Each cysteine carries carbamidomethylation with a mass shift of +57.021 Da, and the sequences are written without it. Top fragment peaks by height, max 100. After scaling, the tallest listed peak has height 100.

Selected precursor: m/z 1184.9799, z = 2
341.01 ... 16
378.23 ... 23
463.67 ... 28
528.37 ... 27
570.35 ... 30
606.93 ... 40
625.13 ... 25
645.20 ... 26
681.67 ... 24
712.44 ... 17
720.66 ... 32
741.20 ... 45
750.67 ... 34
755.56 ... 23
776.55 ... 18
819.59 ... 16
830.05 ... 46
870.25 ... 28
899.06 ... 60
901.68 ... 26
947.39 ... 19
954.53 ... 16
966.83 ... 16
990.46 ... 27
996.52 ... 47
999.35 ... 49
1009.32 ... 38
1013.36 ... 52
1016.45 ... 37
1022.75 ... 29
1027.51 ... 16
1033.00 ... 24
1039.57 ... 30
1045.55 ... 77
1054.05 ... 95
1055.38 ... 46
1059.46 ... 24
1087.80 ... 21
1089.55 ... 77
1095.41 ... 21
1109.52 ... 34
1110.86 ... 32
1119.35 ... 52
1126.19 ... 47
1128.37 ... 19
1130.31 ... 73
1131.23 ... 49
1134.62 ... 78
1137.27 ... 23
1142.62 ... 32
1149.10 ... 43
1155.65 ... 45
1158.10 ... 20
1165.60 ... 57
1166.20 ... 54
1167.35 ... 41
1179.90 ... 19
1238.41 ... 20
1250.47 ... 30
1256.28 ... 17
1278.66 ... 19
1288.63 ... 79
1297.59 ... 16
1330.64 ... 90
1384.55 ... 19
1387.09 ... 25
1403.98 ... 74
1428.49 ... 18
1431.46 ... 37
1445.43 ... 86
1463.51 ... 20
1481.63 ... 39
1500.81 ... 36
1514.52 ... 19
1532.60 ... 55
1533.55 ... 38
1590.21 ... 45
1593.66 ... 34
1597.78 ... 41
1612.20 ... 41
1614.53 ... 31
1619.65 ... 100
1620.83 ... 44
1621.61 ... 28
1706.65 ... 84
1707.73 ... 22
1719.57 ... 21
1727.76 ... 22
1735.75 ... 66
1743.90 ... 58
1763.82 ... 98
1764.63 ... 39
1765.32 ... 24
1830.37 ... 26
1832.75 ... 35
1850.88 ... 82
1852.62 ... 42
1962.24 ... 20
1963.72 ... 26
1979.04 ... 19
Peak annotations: 755.56 = y6, 870.25 = y7 +D, 999.35 = y8 +E, 1330.64 = y11 +SED, 1445.43 = y12 +D, 1532.60 = y13 +S, 1619.65 = y14 +S, 1706.65 = y15 +S, 1763.82 = y16 +G, 1850.88 = y17 +S, 1054.05 = y19²⁺ +QQ, 1039.57 = b10, 1614.53 = b15, 1514.52 = y13-H2O, 645.20 = b6-H2O, 1238.41 = b12-NH3, 1481.63 = b14-H2O, 1533.55 = y13+i, 1620.83 = y14+i, 1707.73 = y15+i, 1764.63 = y16+i
Proposed peptide: VYQQSGSSSDSEDEDDLHEEL [firm, 99%]
Mods: none
Molecular formula: C95H141N25O46
Calculated monoisotopic mass: 2367.9463 Da
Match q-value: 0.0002
Species: Ceratopteris richardii
Order taken from the database: V1-Y2, S11-D13, D16-L21

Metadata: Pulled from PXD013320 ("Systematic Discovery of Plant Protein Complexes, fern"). Sample: Ceratopteris richardii. Frozen fronds powdered, extracted in Tris/NaCl/NP40 buffer, fractionated by SEC (BioSep SEC-s4000), SP3 bead digestion with trypsin, C18 desalting, Orbitrap Fusion data-dependent CID, 75 min gradient. Sample details: run type: fraction series; material: frond extract; extract: native extract, size exclusion chromatography. Cleavage enzyme: trypsin. Spectra from Orbitrap Fusion. Fragment tolerance: 0.5 m/z.